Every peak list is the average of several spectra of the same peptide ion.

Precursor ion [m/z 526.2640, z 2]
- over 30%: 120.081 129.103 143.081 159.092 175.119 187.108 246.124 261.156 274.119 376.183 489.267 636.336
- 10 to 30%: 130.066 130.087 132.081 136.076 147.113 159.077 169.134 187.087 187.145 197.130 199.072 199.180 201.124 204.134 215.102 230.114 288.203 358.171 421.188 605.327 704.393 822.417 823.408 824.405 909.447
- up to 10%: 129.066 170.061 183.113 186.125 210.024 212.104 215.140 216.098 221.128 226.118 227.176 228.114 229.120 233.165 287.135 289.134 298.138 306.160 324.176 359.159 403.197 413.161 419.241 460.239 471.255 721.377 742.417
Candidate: AASWFIN[Deamidated]GGK
Conf.: almost certain
Other possibilities: none
Modifications: deamidation on N7 | Theoretical neutral mass: 1050.5134 Da | Bond coverage: 8 of 9 | Source protein: Uncharacterized electron transport protein YkgF (ykgF, P77536) | Protein positions: 426-435
Assigned peaks:
| m/z | ion |
|---|---|
| 120.081 | imm(F) |
| 129.103 | y1-H2O+ |
| 130.087 | y1-NH3+ |
| 143.081 | b2+ |
| 147.113 | y1+ |
| 159.077 | internal-AS |
| 159.092 | imm(W) |
| 186.125 | y2-H2O+ |
| 187.108 | y2-NH3+ |
| 201.124 | internal-IN[Deamidated]-CO |
| 204.134 | y2+ |
| 212.104 | b3-H2O+ |
| 229.120 | internal-IN[Deamidated] |
| 230.114 | b3+ |
| 246.124 | internal-SW-CO |
| 261.156 | y3+ |
| 274.119 | internal-SW |
| 358.171 | y4-H2O+ |
| 359.159 | y4-NH3+ |
| 376.183 | y4+ |
| 403.197 | y7-NH3++ |
| 421.188 | internal-SWF |
| 489.267 | y5+ |
| 636.336 | y6+ |
| 822.417 | y7+ |
| 823.408 | y7+ isotope |
| 909.447 | y8+ |

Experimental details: Sample from Escherichia coli. The fragments were produced by HCD.